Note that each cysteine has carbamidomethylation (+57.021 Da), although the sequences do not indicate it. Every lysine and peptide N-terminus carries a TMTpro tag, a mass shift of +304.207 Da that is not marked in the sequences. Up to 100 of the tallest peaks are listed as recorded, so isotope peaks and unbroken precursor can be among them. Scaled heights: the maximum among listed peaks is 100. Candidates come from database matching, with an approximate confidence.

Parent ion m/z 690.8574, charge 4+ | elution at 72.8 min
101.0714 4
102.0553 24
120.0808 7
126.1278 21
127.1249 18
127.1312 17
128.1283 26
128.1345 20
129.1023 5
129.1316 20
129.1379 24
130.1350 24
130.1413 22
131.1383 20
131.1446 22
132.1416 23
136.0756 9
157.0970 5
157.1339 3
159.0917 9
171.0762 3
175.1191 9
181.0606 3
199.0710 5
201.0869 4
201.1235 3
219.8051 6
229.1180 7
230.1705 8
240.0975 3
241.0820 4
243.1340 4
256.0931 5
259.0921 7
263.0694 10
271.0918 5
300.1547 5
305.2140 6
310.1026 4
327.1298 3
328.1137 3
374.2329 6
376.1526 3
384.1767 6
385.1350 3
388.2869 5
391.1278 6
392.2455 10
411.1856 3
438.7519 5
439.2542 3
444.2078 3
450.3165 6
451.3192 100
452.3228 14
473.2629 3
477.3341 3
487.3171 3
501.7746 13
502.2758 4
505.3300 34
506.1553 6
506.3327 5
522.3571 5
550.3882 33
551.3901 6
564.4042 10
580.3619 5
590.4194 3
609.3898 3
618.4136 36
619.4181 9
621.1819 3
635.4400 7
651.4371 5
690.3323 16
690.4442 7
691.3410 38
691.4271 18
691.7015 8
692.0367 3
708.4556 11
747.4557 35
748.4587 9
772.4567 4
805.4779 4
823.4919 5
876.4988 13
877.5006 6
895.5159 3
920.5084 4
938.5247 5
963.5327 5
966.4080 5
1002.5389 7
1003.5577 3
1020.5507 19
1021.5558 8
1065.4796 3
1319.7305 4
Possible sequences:
* SIIEESGVEAIDM(+15.99)QDDGTVK (prob. 99%)
Modifications: oxidation on M13
Monoisotopic mass: 2759.4032 Da
Error: -1.0 ppm
Explained intensity: 73%
Backbone bonds with an ion: 12 of 19
Precursor neutral mass: 2759.400 Da
Stretches of unproven order: V8-D15
Annotated peaks: 101.0714 is Q immonium, 102.0553 is E immonium, 126.1278 is reporter ion, 127.1249 is reporter ion, 127.1312 is reporter ion, 128.1283 is reporter ion, 128.1345 is reporter ion, 129.1023 is internal GV-CO, 129.1316 is reporter ion, 129.1379 is reporter ion, 130.1350 is reporter ion, 130.1413 is reporter ion, 131.1383 is reporter ion, 131.1446 is reporter ion, 132.1416 is reporter ion, 157.0970 is internal GV, 201.0869 is internal EA, 201.1235 is internal TV, 229.1180 is internal VE, 241.0820 is internal EE-H2O, 243.1340 is internal IE, 259.0921 is internal EE, 263.0694 is internal DM(+15.99), 300.1547 is internal VEA, 305.2140 is intact tag, 376.1526 is internal IDM(+15.99), 391.1278 is internal DM(+15.99)Q, 392.2455 is b1, 451.3192 is y1, 452.3228 is y1 iso1, 477.3341 is a2, 487.3171 is b2-H2O, 505.3300 is b2, 506.1553 is internal DM(+15.99)QD, 506.3327 is b2 iso1, 550.3882 is y2, 551.3901 is y2 iso1, 590.4194 is a3, 618.4136 is b3, 619.4181 is b3 iso1, 651.4371 is y3, 690.4442 is y4-H2O, 708.4556 is y4, 747.4557 is b4, 748.4587 is b4 iso1, 805.4779 is y5-H2O, 823.4919 is y5, 876.4988 is b5, 877.5006 is b5 iso1, 920.5084 is y6-H2O, 963.5327 is b6, 1002.5389 is b7-H2O, 1020.5507 is b7, 1021.5558 is b7 iso1

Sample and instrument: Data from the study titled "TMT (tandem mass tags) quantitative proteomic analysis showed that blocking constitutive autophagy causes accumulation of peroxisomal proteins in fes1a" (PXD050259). Organism(s): Arabidopsis thaliana. Recorded for this sample: material: seedlings; medium: MS solid medium. The peptides result from digestion with trypsin. The measurements used Q Exactive HF as the mass spectrometer and HCD for fragmentation.